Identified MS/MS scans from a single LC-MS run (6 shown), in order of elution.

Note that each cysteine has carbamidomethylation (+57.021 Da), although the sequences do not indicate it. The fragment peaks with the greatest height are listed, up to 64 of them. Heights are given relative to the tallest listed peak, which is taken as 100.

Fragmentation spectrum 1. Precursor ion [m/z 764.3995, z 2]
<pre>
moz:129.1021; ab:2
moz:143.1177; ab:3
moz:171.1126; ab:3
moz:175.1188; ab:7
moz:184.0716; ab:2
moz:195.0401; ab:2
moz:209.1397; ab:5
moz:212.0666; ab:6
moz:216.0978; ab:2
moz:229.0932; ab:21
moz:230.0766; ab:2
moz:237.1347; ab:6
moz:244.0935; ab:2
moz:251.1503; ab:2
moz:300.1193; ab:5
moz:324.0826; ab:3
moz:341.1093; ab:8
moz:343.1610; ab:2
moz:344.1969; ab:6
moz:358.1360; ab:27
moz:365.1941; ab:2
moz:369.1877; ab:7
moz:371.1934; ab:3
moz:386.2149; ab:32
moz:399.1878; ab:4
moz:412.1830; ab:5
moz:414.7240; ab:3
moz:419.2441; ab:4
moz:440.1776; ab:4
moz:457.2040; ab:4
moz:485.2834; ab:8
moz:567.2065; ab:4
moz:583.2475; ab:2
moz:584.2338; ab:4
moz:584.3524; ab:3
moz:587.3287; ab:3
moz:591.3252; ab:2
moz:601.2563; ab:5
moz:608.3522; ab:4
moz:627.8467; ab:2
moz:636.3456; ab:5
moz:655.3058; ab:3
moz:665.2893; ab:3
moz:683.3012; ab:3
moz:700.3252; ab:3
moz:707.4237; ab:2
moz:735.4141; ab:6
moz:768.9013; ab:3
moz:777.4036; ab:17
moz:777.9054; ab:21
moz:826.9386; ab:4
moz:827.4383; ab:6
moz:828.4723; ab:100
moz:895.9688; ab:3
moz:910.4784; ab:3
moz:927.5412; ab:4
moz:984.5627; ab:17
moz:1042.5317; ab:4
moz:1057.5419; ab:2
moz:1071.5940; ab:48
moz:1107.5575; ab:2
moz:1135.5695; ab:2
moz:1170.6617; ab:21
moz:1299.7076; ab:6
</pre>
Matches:
#1 NNEVSGVPFVVPGGR 0.99
Explained peaks:
<pre>
moz:129.1021; ab:2; ann:unknown
moz:143.1177; ab:3; ann:unknown
moz:171.1126; ab:3; ann:unknown
moz:175.1188; ab:7; ann:y1
moz:184.0716; ab:2; ann:unknown
moz:195.0401; ab:2; ann:unknown
moz:209.1397; ab:5; ann:unknown
moz:212.0666; ab:6; ann:b2-NH3
moz:216.0978; ab:2; ann:internal-NE-CO
moz:229.0932; ab:21; ann:b2
moz:230.0766; ab:2; ann:unknown
moz:237.1347; ab:6; ann:unknown
moz:244.0935; ab:2; ann:internal-NE
moz:251.1503; ab:2; ann:unknown
moz:300.1193; ab:5; ann:unknown
moz:324.0826; ab:3; ann:unknown
moz:341.1093; ab:8; ann:b3-NH3
moz:343.1610; ab:2; ann:internal-NEV
moz:344.1969; ab:6; ann:internal-VPF
moz:358.1360; ab:27; ann:b3
moz:365.1941; ab:2; ann:unknown
moz:369.1877; ab:7; ann:y4-NH3
moz:371.1934; ab:3; ann:unknown
moz:386.2149; ab:32; ann:y4
moz:399.1878; ab:4; ann:unknown
moz:412.1830; ab:5; ann:unknown
moz:414.7240; ab:3; ann:unknown
moz:419.2441; ab:4; ann:unknown
moz:440.1776; ab:4; ann:b4-NH3
moz:457.2040; ab:4; ann:b4
moz:485.2834; ab:8; ann:y5
moz:567.2065; ab:4; ann:unknown
moz:583.2475; ab:2; ann:b6-H2O
moz:584.2338; ab:4; ann:b6-NH3
moz:584.3524; ab:3; ann:y6
moz:587.3287; ab:3; ann:unknown
moz:591.3252; ab:2; ann:unknown
moz:601.2563; ab:5; ann:b6
moz:608.3522; ab:4; ann:unknown
moz:627.8467; ab:2; ann:unknown
moz:636.3456; ab:5; ann:unknown
moz:655.3058; ab:3; ann:unknown
moz:665.2893; ab:3; ann:unknown
moz:683.3012; ab:3; ann:b7-NH3
moz:700.3252; ab:3; ann:b7
moz:707.4237; ab:2; ann:unknown
moz:735.4141; ab:6; ann:unknown
moz:768.9013; ab:3; ann:unknown
moz:777.4036; ab:17; ann:unknown
moz:777.9054; ab:21; ann:unknown
moz:826.9386; ab:4; ann:unknown
moz:827.4383; ab:6; ann:unknown
moz:828.4723; ab:100; ann:y8
moz:895.9688; ab:3; ann:unknown
moz:910.4784; ab:3; ann:unknown
moz:927.5412; ab:4; ann:y9
moz:984.5627; ab:17; ann:y10
moz:1042.5317; ab:4; ann:unknown
moz:1057.5419; ab:2; ann:unknown
moz:1071.5940; ab:48; ann:y11
moz:1107.5575; ab:2; ann:unknown
moz:1135.5695; ab:2; ann:unknown
moz:1170.6617; ab:21; ann:y12
moz:1299.7076; ab:6; ann:y13
</pre>

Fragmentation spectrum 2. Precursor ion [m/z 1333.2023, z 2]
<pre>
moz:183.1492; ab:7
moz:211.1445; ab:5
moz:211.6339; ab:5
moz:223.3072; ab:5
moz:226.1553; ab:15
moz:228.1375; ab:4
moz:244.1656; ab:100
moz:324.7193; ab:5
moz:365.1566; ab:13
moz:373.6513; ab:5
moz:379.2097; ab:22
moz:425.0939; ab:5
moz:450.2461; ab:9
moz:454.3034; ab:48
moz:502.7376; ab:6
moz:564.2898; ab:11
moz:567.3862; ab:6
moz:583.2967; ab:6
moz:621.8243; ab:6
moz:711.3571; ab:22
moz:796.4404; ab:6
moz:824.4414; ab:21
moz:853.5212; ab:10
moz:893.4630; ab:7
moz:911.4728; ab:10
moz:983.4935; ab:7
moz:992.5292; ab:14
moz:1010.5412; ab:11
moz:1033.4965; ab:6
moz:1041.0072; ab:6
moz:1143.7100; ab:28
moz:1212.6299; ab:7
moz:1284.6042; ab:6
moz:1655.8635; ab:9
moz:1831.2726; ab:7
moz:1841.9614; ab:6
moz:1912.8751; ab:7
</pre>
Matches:
#1 IQHAGGFISVNTSGNTIDANTIPIPK 0.90
Explained peaks:
<pre>
moz:183.1492; ab:7; ann:internal-IP-CO
moz:211.1445; ab:5; ann:internal-IP
moz:211.6339; ab:5; ann:unknown
moz:223.3072; ab:5; ann:unknown
moz:226.1553; ab:15; ann:y2-H2O
moz:228.1375; ab:4; ann:unknown
moz:244.1656; ab:100; ann:y2
moz:324.7193; ab:5; ann:unknown
moz:365.1566; ab:13; ann:unknown
moz:373.6513; ab:5; ann:unknown
moz:379.2097; ab:22; ann:b3
moz:425.0939; ab:5; ann:unknown
moz:450.2461; ab:9; ann:b4
moz:454.3034; ab:48; ann:y4
moz:502.7376; ab:6; ann:unknown
moz:564.2898; ab:11; ann:b6
moz:567.3862; ab:6; ann:y5
moz:583.2967; ab:6; ann:unknown
moz:621.8243; ab:6; ann:unknown
moz:711.3571; ab:22; ann:b7
moz:796.4404; ab:6; ann:unknown
moz:824.4414; ab:21; ann:b8
moz:853.5212; ab:10; ann:y8
moz:893.4630; ab:7; ann:b9-H2O
moz:911.4728; ab:10; ann:b9
moz:983.4935; ab:7; ann:unknown
moz:992.5292; ab:14; ann:b10-H2O
moz:1010.5412; ab:11; ann:b10
moz:1033.4965; ab:6; ann:unknown
moz:1041.0072; ab:6; ann:b21-H2O^2
moz:1143.7100; ab:28; ann:unknown
moz:1212.6299; ab:7; ann:y24^2
moz:1284.6042; ab:6; ann:unknown
moz:1655.8635; ab:9; ann:y16
moz:1831.2726; ab:7; ann:unknown
moz:1841.9614; ab:6; ann:y18
moz:1912.8751; ab:7; ann:unknown
</pre>

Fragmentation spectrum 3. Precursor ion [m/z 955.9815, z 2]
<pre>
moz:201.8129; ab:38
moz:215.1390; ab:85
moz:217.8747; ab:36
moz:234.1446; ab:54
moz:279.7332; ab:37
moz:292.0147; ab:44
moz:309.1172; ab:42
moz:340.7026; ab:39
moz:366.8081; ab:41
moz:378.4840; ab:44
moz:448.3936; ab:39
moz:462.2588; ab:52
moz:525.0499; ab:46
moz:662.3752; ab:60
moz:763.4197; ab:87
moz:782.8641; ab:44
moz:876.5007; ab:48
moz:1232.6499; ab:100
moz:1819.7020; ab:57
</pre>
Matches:
#1 ELYCLNNQLTSLDLSK 0.90
Explained peaks:
<pre>
moz:201.8129; ab:38; ann:unknown
moz:215.1390; ab:85; ann:a2
moz:217.8747; ab:36; ann:unknown
moz:234.1446; ab:54; ann:y2
moz:279.7332; ab:37; ann:unknown
moz:292.0147; ab:44; ann:unknown
moz:309.1172; ab:42; ann:unknown
moz:340.7026; ab:39; ann:unknown
moz:366.8081; ab:41; ann:unknown
moz:378.4840; ab:44; ann:unknown
moz:448.3936; ab:39; ann:unknown
moz:462.2588; ab:52; ann:y4
moz:525.0499; ab:46; ann:unknown
moz:662.3752; ab:60; ann:y6
moz:763.4197; ab:87; ann:y7
moz:782.8641; ab:44; ann:unknown
moz:876.5007; ab:48; ann:y8
moz:1232.6499; ab:100; ann:y11
moz:1819.7020; ab:57; ann:unknown
</pre>

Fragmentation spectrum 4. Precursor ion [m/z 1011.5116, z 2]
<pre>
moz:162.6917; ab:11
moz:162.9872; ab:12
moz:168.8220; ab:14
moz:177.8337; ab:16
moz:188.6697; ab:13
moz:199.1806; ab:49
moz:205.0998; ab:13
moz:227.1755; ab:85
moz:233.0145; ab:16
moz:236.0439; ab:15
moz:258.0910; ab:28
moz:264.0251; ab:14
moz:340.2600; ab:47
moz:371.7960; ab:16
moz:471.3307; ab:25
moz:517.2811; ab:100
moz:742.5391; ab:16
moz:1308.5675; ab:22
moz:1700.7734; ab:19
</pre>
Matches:
#1 LILLNFSGSDWCVPCIK 0.90
Explained peaks:
<pre>
moz:162.6917; ab:11; ann:unknown
moz:162.9872; ab:12; ann:unknown
moz:168.8220; ab:14; ann:unknown
moz:177.8337; ab:16; ann:unknown
moz:188.6697; ab:13; ann:unknown
moz:199.1806; ab:49; ann:a2
moz:205.0998; ab:13; ann:unknown
moz:227.1755; ab:85; ann:b2
moz:233.0145; ab:16; ann:unknown
moz:236.0439; ab:15; ann:unknown
moz:258.0910; ab:28; ann:internal-PC
moz:264.0251; ab:14; ann:unknown
moz:340.2600; ab:47; ann:b3
moz:371.7960; ab:16; ann:unknown
moz:471.3307; ab:25; ann:unknown
moz:517.2811; ab:100; ann:y4
moz:742.5391; ab:16; ann:unknown
moz:1308.5675; ab:22; ann:y11
moz:1700.7734; ab:19; ann:unknown
</pre>

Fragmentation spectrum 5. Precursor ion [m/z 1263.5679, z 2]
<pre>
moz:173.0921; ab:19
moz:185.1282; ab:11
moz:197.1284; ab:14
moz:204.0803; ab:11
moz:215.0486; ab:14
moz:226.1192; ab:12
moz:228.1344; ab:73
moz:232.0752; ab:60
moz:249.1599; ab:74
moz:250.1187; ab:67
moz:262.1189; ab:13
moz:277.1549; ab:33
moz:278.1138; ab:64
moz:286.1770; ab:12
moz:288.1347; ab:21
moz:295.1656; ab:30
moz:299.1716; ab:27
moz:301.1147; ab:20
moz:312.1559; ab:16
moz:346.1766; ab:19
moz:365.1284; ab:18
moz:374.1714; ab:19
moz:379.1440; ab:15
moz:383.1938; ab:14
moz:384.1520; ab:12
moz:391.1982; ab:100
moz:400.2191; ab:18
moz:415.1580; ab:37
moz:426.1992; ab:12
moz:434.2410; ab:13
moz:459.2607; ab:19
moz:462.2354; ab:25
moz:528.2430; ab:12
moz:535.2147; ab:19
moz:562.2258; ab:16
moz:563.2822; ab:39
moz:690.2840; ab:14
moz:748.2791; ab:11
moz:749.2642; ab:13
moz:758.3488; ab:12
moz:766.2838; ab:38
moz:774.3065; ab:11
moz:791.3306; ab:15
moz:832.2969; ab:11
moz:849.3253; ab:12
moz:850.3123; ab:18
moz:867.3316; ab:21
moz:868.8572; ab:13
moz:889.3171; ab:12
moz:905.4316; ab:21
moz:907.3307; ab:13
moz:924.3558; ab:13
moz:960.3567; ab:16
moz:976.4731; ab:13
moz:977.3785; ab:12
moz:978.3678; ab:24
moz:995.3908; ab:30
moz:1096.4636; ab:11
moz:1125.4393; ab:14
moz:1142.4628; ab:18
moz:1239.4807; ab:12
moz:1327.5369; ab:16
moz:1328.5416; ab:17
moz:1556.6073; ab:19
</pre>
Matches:
#1 ACFGSNETGAFNANDITALNYLY 0.90
Explained peaks:
<pre>
moz:173.0921; ab:19; ann:unknown
moz:185.1282; ab:11; ann:unknown
moz:197.1284; ab:14; ann:unknown
moz:204.0803; ab:11; ann:a2
moz:215.0486; ab:14; ann:unknown
moz:226.1192; ab:12; ann:unknown
moz:228.1344; ab:73; ann:unknown
moz:232.0752; ab:60; ann:b2
moz:249.1599; ab:74; ann:unknown
moz:250.1187; ab:67; ann:unknown
moz:262.1189; ab:13; ann:unknown
moz:277.1549; ab:33; ann:y2-H2O
moz:278.1138; ab:64; ann:unknown
moz:286.1770; ab:12; ann:internal-ITA
moz:288.1347; ab:21; ann:unknown
moz:295.1656; ab:30; ann:y2
moz:299.1716; ab:27; ann:internal-ALN
moz:301.1147; ab:20; ann:internal-AND
moz:312.1559; ab:16; ann:unknown
moz:346.1766; ab:19; ann:unknown
moz:365.1284; ab:18; ann:internal-CFG
moz:374.1714; ab:19; ann:unknown
moz:379.1440; ab:15; ann:b3
moz:383.1938; ab:14; ann:unknown
moz:384.1520; ab:12; ann:unknown
moz:391.1982; ab:100; ann:internal-LNY
moz:400.2191; ab:18; ann:internal-TALN
moz:415.1580; ab:37; ann:internal-NAND
moz:426.1992; ab:12; ann:unknown
moz:434.2410; ab:13; ann:unknown
moz:459.2607; ab:19; ann:unknown
moz:462.2354; ab:25; ann:internal-ALNY
moz:528.2430; ab:12; ann:unknown
moz:535.2147; ab:19; ann:unknown
moz:562.2258; ab:16; ann:unknown
moz:563.2822; ab:39; ann:unknown
moz:690.2840; ab:14; ann:unknown
moz:748.2791; ab:11; ann:b7-H2O
moz:749.2642; ab:13; ann:b7-NH3
moz:758.3488; ab:12; ann:unknown
moz:766.2838; ab:38; ann:b7
moz:774.3065; ab:11; ann:unknown
moz:791.3306; ab:15; ann:unknown
moz:832.2969; ab:11; ann:unknown
moz:849.3253; ab:12; ann:b8-H2O
moz:850.3123; ab:18; ann:b8-NH3
moz:867.3316; ab:21; ann:b8
moz:868.8572; ab:13; ann:unknown
moz:889.3171; ab:12; ann:unknown
moz:905.4316; ab:21; ann:unknown
moz:907.3307; ab:13; ann:b9-NH3
moz:924.3558; ab:13; ann:b9
moz:960.3567; ab:16; ann:unknown
moz:976.4731; ab:13; ann:unknown
moz:977.3785; ab:12; ann:b10-H2O
moz:978.3678; ab:24; ann:b10-NH3
moz:995.3908; ab:30; ann:b10
moz:1096.4636; ab:11; ann:unknown
moz:1125.4393; ab:14; ann:b11-NH3
moz:1142.4628; ab:18; ann:b11
moz:1239.4807; ab:12; ann:b12-NH3
moz:1327.5369; ab:16; ann:b13
moz:1328.5416; ab:17; ann:b13 M+1
moz:1556.6073; ab:19; ann:b15
</pre>

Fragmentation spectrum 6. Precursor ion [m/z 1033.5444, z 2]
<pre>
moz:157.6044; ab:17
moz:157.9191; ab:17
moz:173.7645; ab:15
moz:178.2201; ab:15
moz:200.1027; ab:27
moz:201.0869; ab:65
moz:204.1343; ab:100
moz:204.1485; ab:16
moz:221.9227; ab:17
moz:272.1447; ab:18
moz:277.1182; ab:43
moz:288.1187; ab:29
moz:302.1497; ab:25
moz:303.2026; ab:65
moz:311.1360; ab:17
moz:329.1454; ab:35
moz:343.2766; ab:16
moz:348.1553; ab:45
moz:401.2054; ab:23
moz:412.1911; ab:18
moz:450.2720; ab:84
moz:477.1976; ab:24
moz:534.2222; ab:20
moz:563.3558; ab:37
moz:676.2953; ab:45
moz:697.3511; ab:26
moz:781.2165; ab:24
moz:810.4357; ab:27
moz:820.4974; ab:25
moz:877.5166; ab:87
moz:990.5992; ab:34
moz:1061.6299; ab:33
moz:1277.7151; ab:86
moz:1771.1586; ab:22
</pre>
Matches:
#1 GAAEFEAISEALGGSLIFVGK 0.99
Explained peaks:
<pre>
moz:157.6044; ab:17; ann:unknown
moz:157.9191; ab:17; ann:unknown
moz:173.7645; ab:15; ann:unknown
moz:178.2201; ab:15; ann:unknown
moz:200.1027; ab:27; ann:b3
moz:201.0869; ab:65; ann:internal-AE
moz:204.1343; ab:100; ann:y2
moz:204.1485; ab:16; ann:unknown
moz:221.9227; ab:17; ann:unknown
moz:272.1447; ab:18; ann:unknown
moz:277.1182; ab:43; ann:internal-EF
moz:288.1187; ab:29; ann:internal-SEA
moz:302.1497; ab:25; ann:unknown
moz:303.2026; ab:65; ann:y3
moz:311.1360; ab:17; ann:b4-H2O
moz:329.1454; ab:35; ann:b4
moz:343.2766; ab:16; ann:unknown
moz:348.1553; ab:45; ann:internal-AEF
moz:401.2054; ab:23; ann:internal-EAIS
moz:412.1911; ab:18; ann:unknown
moz:450.2720; ab:84; ann:y4
moz:477.1976; ab:24; ann:internal-AEFE
moz:534.2222; ab:20; ann:unknown
moz:563.3558; ab:37; ann:y5
moz:676.2953; ab:45; ann:b7
moz:697.3511; ab:26; ann:unknown
moz:781.2165; ab:24; ann:unknown
moz:810.4357; ab:27; ann:unknown
moz:820.4974; ab:25; ann:y8
moz:877.5166; ab:87; ann:y9
moz:990.5992; ab:34; ann:y10
moz:1061.6299; ab:33; ann:y11
moz:1277.7151; ab:86; ann:y13
moz:1771.1586; ab:22; ann:unknown
</pre>

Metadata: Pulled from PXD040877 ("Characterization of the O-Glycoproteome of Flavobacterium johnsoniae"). Source species: Flavobacterium johnsoniae UW101. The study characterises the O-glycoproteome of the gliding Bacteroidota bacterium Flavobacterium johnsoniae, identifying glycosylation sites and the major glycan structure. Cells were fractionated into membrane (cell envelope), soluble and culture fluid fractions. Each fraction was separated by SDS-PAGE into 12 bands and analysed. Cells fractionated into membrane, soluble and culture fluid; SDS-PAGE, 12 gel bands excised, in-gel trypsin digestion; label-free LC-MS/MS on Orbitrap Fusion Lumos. Sample details: strain: UW101; extract: SDS-PAGE gel bands, trypsin digest. The proteins had been digested by trypsin. What were the spectra measured on? Orbitrap Fusion Lumos.